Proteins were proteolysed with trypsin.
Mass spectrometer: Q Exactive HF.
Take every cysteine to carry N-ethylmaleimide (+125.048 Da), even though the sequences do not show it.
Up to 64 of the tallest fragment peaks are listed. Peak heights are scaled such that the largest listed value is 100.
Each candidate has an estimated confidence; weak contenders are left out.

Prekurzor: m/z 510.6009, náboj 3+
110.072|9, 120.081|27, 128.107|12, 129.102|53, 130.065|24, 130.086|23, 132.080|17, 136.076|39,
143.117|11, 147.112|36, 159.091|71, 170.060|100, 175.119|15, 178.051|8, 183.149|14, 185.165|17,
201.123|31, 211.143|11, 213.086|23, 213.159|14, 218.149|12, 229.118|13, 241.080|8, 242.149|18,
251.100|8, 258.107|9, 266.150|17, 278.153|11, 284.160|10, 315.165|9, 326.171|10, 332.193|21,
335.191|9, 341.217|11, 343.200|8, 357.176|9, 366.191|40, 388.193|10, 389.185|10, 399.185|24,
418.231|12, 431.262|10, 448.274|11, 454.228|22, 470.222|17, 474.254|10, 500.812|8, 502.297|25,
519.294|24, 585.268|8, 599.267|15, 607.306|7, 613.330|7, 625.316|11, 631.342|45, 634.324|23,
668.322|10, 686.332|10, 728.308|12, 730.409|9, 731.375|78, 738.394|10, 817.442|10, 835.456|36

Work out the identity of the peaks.
y(1) +K (147.112) | y(2) +M (278.153) | y(4) +LQ (519.294) | y(5) +D (634.324) | y(6) +P (731.375) | y(6) 2+ (366.191) | b(2) +VL (213.159) | b(3) +Q (341.217) | b(6) +EDT (686.332) | y(1)-H2O (129.102) | y(1)-NH3 (130.086) | y(3)-NH3 (389.185) | b(6)-H2O (668.322) | a(2) (185.165) | internal LPD (326.171) | internal DLQ (357.176) | internal PDLQ (454.228) | internal PDLQM (585.268)

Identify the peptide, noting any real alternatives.
VLQEDTLPDLQMK
Reliability: 99%